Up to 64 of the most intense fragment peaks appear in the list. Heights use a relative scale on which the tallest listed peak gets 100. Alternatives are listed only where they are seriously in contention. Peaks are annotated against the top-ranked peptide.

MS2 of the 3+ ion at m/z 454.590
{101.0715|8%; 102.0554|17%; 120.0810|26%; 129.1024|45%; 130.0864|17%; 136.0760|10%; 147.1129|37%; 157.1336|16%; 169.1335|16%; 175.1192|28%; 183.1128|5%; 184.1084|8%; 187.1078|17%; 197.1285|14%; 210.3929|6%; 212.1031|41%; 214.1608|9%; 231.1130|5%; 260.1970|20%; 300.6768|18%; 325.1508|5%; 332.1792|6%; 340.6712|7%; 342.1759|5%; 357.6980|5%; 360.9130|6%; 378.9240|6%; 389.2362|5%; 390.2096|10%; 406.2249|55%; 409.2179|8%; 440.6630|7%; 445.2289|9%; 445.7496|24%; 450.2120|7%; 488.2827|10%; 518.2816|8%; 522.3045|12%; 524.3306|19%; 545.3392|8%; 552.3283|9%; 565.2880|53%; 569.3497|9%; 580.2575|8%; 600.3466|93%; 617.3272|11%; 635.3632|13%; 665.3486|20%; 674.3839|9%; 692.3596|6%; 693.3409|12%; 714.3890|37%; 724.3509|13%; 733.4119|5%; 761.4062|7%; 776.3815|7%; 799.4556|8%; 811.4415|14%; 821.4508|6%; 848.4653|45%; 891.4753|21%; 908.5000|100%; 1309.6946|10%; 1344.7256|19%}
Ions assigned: {"Q immonium": 101.0715, "E immonium": 102.0554, "F immonium": 120.0810, "y1-H2O+": 129.1024, "y1-NH3+": 130.0864, "y1+": 147.1129, "y2+": 260.1970, "y3+": 389.2362, "y7-H2O++": 445.2289, "y4+": 518.2816, "b5-NH3+": 552.3283, "b5+": 569.3497, "y5+": 665.3486, "y6-NH3+": 776.3815}
Interpretation: RKGLNQFEELK - 90%
Mods: none; Monoisotopic mass: 1360.7463 Da; Matched intensity: 21%; Bonds covered: 6 of 10; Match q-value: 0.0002; Order not fixed by the main ion series: R1-N5

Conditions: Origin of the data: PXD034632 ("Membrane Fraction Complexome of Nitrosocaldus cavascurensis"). Derived from Candidatus Nitrosocaldus cavascurensis. The sample: material: cell membrane fraction; medium: freshwater medium with 1 mM ammonium chloride and 1 mM pyruvate; setting: bioreactor batch culture at 68 °C, pH 7.0; extract: n-dodecyl-beta-D-maltoside solubilized membrane proteins, blue-native PAGE gel bands. The peptides result from digestion with trypsin. Acquired on Q Exactive HF. Fragment peaks have been charge-reduced to 1+ wherever their charge could be determined.